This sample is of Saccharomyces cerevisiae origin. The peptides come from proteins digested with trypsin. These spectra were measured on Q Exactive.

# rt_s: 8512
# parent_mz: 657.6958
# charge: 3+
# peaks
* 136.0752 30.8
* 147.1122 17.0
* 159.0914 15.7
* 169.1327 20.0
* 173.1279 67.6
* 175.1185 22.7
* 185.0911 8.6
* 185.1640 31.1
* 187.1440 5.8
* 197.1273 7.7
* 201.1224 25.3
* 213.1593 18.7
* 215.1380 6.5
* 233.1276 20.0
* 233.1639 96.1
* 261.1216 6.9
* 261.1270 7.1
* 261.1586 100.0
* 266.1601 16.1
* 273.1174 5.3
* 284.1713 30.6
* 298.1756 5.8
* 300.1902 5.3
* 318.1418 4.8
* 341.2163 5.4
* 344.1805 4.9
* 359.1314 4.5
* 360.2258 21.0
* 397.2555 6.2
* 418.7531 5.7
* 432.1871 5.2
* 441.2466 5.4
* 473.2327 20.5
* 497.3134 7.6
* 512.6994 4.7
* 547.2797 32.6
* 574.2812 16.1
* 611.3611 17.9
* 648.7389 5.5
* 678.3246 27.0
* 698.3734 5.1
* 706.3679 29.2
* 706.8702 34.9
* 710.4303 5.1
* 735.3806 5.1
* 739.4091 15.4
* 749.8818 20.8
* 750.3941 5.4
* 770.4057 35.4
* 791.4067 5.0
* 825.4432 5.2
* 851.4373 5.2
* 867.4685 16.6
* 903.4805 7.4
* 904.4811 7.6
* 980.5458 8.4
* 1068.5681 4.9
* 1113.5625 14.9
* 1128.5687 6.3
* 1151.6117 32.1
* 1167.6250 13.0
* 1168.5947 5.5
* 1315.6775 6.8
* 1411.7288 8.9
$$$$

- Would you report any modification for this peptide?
  No, none.

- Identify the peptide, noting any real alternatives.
  FLVLSPYGNLQNDLIHK
Assignment confidence: 0.99

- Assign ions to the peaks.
  imm(Y) = 136.08, y1 = 147.11, int LS-CO = 173.13, int SP = 185.09, int LV-CO = 185.16, int LS = 201.12, int LV = 213.16, int PY-CO = 233.13, a2 = 233.16, int PY = 261.12, b2 = 261.16, y2-H2O = 266.16, y2 = 284.17, int LSP = 298.18, int VLS = 300.19, int PYG = 318.14, b3 = 360.23, y3 = 397.26, int PYGN = 432.19, y12++ = 706.37, y12++ isotope = 706.87, y6 = 739.41, y13++ = 749.88, y7 = 867.47, b16-NH3++ = 904.48, y8 = 980.55, y10 = 1151.61, y12 = 1411.73

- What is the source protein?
  26S proteasome regulatory subunit RPN5 (RPN5, Q12250), residues 267 to 283.

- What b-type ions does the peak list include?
  b2 and b3.

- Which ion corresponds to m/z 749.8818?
  The peak at m/z 749.8818 belongs to y13++, i.e. the last 13 residues (SPYGNLQNDLIHK), charge 2+.